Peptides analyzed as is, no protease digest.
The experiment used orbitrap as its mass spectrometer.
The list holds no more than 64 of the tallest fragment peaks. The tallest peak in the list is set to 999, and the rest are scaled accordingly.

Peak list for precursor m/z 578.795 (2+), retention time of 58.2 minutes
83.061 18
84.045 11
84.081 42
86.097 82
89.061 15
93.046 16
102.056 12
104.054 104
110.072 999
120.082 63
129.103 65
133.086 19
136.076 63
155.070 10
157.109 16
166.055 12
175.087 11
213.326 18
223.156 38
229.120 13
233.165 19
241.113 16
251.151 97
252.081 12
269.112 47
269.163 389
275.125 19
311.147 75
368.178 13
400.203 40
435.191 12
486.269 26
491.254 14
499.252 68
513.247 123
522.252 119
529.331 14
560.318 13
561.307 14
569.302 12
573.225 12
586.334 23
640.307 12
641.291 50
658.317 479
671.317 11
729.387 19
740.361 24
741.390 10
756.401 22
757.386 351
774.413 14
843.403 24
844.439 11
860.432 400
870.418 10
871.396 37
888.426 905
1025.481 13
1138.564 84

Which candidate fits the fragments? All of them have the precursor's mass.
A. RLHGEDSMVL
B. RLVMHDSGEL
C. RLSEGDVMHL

C
Ion matches (b and y): 2 for A, 2 for B and 9 for C.

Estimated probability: 0.99
Assignments:
110.072	H immonium
888.426	b8+
658.317	b6+
860.432	a8+
269.163	y2+
757.386	b7+
513.247	b9++
104.054	M immonium
251.151	y2-H2O+
86.097	L/I immonium
641.291	b6-NH3+
400.203	y3+
871.396	b8-NH3+
486.269	b4+
740.361	b7-NH3+
729.387	a7+
368.178	internal-VMH
1025.481	b9+
435.191	y8-H2O++
640.307	b6-H2O+
102.056	E immonium
671.317	y6+
84.045	E-H2O immonium
870.418	b8-H2O+